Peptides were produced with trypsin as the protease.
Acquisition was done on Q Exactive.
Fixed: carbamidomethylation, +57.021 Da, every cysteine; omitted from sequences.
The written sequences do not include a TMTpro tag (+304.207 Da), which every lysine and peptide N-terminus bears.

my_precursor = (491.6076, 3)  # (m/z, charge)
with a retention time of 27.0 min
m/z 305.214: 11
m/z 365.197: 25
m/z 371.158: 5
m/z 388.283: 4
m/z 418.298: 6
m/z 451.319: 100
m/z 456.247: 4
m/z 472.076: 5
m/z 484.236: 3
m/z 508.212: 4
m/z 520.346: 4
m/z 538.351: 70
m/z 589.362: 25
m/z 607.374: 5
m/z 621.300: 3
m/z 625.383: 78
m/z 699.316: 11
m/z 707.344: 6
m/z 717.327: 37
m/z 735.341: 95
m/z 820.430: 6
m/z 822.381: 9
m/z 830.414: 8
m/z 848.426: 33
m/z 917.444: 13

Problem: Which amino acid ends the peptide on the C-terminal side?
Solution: The residue is lysine (K).

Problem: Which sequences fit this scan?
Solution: DEADLSSK
Est. probability: 98%

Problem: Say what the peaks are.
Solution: 305.21 whole tag | 451.32 y1 | 520.35 y2-H2O | 538.35 y2 | 607.37 y3-H2O | 625.38 y3 | 735.34 b4 | 820.43 a5 | 830.41 b5-H2O | 848.43 b5 | 917.44 b6-H2O